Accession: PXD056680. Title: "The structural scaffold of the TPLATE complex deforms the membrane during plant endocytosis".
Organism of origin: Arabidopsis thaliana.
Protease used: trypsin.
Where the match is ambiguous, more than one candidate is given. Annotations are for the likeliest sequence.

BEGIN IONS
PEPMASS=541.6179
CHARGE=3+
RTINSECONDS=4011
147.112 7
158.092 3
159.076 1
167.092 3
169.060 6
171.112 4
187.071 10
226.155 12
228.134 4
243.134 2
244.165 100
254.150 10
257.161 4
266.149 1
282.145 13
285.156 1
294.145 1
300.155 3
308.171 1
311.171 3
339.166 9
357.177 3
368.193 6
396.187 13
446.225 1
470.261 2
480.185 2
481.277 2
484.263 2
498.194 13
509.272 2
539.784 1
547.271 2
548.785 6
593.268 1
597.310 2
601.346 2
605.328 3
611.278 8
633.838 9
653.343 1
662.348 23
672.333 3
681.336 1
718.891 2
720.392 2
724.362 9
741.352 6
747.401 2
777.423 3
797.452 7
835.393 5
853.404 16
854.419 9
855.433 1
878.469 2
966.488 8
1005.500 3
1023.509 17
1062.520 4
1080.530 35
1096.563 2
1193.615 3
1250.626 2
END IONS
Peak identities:
147.11: y1
159.08: a2
169.06: b2-H2O
171.11: int. GL
187.07: b2
226.16: y2-H2O
228.13: int. GLG
243.13: int. LE
244.17: y2
282.15: b3-H2O
285.16: int. GLGG
300.16: b3
308.17: int. LH[Carbamidomethyl]
339.17: b4-H2O
357.18: b4
396.19: b5-H2O
446.23: y4
484.26: y8²⁺
498.19: int. H[Carbamidomethyl]TSD
509.27: b6-H2O
539.78: y9-H2O²⁺
547.27: y5
548.79: y9²⁺
605.33: y10²⁺
633.84: y11²⁺
653.34: y12-H2O²⁺
662.35: y12²⁺
681.34: b13-H2O²⁺
718.89: y13²⁺
741.35: y6
747.40: y14²⁺
1096.56: y9
Likeliest peptide: EGLGGLELLH[Carbamidomethyl]TSDPK (prob. 0.90)
Modifications: carbamidomethylation on H10 | Molecular formula: C70H115N19O25 | Calculated mass: 1621.8312 Da | Precursor error: +0.4 ppm | Matched intensity: 60% | Bonds covered: 12 of 14 | Precursor neutral mass: 1621.832 Da | Residues the ladder does not order: S12-D13